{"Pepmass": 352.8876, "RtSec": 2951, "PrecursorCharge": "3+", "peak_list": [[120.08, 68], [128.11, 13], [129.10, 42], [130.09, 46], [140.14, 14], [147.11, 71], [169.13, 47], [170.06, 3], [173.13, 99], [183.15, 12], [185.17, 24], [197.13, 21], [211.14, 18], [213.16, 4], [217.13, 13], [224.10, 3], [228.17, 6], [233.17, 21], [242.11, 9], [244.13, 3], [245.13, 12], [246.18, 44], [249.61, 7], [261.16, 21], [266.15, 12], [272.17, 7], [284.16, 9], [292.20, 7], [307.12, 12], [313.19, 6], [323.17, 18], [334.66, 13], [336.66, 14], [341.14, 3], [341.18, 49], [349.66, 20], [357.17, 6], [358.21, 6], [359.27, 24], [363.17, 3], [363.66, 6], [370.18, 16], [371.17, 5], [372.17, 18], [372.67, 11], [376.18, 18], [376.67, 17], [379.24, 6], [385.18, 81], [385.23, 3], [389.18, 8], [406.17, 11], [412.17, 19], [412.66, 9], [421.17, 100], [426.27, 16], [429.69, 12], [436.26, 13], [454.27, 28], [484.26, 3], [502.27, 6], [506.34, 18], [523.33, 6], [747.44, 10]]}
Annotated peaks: immonium F = 120.08; y1-H2O = 129.10; y1-NH3 = 130.09; y1 = 147.11; a2 = 183.15; b2 = 211.14; int. SGP-H2O = 224.10; y2-H2O = 228.17; int. SGP = 242.11; int. VSG = 244.13; y2 = 246.18; int. PVS-H2O = 266.15; int. PVS = 284.16; b3-H2O = 292.20; int. PVSG = 341.18; int. PFL = 358.21; y3 = 359.27; b4-H2O = 379.24; int. SGPF = 389.18; a5 = 426.27; b5-H2O = 436.26; b5 = 454.27; y4 = 506.34; y7 = 747.44
Interpretation: IPVSGPFLVK
Match probability: 99%
Molecular formula: C52H85N11O12 | Error: +2.9 ppm | Matched intensity: 42% | Bond coverage: 7 of 9 | Organism: Homo sapiens | Observed mass: 1055.641 Da | Stretches of unproven order: I1-P2, S4-G5

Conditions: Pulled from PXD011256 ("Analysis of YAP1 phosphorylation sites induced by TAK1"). The sample was sourced from Homo sapiens. Experimental condition: strain: HEK293T; material: cells; genotype: Flag-YAP with HA-TAK1 overexpression; extract: anti-Flag immunoprecipitate (YAP). Digest: trypsin. Peptides were fragmented with HCD and the spectra were recorded on LTQ Orbitrap Elite.